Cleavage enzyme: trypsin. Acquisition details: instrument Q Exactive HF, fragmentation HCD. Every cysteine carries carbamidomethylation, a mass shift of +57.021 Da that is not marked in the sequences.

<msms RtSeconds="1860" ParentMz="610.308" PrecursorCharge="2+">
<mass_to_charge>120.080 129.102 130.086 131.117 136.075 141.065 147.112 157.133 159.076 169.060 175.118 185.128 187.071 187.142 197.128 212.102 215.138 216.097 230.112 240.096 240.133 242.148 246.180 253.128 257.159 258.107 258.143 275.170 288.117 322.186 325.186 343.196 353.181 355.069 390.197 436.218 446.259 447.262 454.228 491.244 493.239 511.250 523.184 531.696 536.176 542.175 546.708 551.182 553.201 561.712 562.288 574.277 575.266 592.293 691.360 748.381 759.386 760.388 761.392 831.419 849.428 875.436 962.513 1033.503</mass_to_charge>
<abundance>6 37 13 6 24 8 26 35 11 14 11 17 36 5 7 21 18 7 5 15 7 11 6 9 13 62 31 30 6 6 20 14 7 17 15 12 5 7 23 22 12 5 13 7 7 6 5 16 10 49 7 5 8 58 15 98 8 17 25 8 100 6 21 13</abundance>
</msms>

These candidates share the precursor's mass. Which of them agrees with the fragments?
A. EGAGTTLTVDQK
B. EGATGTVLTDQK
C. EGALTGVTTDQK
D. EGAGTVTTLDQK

C, peptide EGALTGVTTDQK.

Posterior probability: 0.99
Interpreted peaks:
| m/z | ion |
|---|---|
| 147.112 | y1 +K |
| 275.170 | y2 +Q |
| 390.197 | y3 +D |
| 491.244 | y4 +T |
| 592.293 | y5 +T |
| 691.360 | y6 +V |
| 748.381 | y7 +G |
| 849.428 | y8 +T |
| 962.513 | y9 +L |
| 187.071 | b2 +EG |
| 258.107 | b3 +A |
| 129.102 | y1-H2O |
| 130.086 | y1-NH3 |
| 257.159 | y2-H2O |
| 258.143 | y2-NH3 |
| 574.277 | y5-H2O |
| 575.266 | y5-NH3 |
| 831.419 | y8-H2O |
| 169.060 | b2-H2O |
| 240.096 | b3-H2O |
| 353.181 | b4-H2O |
| 454.228 | b5-H2O |
| 511.250 | b6-H2O |
| 159.076 | a2 |
| 230.112 | a3 |
| 157.133 | int(AL-CO) |
| 185.128 | int(AL) |
| 187.142 | int(LT-CO) |
| 197.128 | int(LT-H2O) |
| 215.138 | int(LT) |
| 242.148 | int(GAL) |
| 343.196 | int(GALT) |